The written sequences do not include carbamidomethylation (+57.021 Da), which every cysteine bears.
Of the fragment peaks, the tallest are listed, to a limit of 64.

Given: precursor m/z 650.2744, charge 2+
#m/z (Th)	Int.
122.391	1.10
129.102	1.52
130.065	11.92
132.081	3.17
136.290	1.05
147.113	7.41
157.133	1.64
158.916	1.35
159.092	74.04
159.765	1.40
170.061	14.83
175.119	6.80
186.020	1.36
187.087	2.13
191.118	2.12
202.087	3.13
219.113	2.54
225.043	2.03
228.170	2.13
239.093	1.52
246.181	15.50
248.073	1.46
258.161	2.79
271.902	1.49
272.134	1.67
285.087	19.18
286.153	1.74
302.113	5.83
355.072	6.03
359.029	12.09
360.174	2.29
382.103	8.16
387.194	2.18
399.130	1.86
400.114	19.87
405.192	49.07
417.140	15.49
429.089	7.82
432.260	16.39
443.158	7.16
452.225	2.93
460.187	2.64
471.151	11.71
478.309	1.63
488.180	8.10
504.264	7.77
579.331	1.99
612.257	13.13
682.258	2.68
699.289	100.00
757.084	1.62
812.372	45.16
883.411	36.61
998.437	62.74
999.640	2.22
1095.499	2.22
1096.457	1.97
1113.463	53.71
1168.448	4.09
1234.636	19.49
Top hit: WDDAISCYNR 99%
Error: -0.6 ppm; Explained intensity: 60%; Backbone bonds with an ion: 8 of 9; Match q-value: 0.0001; Source protein: RNA polymerase II-associated protein 3 (LOC113502366, A0A7E5WHS3); Protein's organism: Trichoplusia ni; Order taken from the database: Y8-N9
Ion assignments:
175.12 y1
452.23 y3
612.26 y4
699.29 y5
812.37 y6
883.41 y7
998.44 y8
1113.46 y9
302.11 b2
417.14 b3
488.18 b4
272.13 y2-17
682.26 y5-17
399.13 b3-18
248.07 int. SC
159.09 imm W

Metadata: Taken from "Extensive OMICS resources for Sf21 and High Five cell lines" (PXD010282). Species listed for the study: Spodoptera frugiperda and Trichoplusia ni. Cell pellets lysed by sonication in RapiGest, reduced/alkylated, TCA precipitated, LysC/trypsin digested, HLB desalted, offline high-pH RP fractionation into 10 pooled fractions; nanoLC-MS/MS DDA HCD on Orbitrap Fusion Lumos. Sample conditions: strain: High Five; material: cells; extract: tryptic peptides, high pH reversed-phase prefractionated; method: MaxQuant Andromeda peak list, HCD FTMS. Enzyme: trypsin. The software merged each recognised isotope cluster into one peak at charge 1.